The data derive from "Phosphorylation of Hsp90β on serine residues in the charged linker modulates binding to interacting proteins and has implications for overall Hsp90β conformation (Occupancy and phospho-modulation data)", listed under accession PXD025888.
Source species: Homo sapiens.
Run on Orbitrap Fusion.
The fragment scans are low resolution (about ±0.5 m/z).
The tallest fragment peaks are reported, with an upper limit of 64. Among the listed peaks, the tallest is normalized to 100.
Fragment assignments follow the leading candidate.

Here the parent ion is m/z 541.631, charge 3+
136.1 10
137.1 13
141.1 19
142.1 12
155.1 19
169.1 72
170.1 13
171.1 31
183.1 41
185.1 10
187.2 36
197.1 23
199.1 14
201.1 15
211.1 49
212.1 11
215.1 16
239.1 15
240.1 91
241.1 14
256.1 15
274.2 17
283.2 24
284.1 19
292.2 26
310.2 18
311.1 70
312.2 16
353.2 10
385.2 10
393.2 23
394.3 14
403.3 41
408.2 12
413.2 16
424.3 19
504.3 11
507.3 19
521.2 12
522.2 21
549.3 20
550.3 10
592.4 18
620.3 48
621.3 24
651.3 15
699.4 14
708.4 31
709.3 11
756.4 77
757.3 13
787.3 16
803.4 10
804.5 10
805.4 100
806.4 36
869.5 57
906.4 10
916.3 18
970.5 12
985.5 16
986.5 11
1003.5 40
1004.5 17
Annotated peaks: y1-H2O 137.1, y1 155.1, a2 183.1, y3++ 197.1, b2 211.1, y2-H2O 274.2, y2 292.2, b3 310.2, b7++ 311.1, y3 393.2, y6++ 403.3, y4-H2O or y14+++ 504.3, y4 522.2, b6 549.3, b7 620.3, b7 isotope 621.3, b8-H2O 699.4, y5 708.4, y5 isotope 709.3, y6-H2O 787.3, y6 805.4, y6 isotope 806.4, y7 906.4, y8 1003.5, y8 isotope 1004.5
Rank 1: LPVPAAAPTPWETHK[+8.0142] [0.99]
Chemical formula: C70[13C]6H115N17[15N]2O20
Bonds covered: 11 of 14
Species: Homo sapiens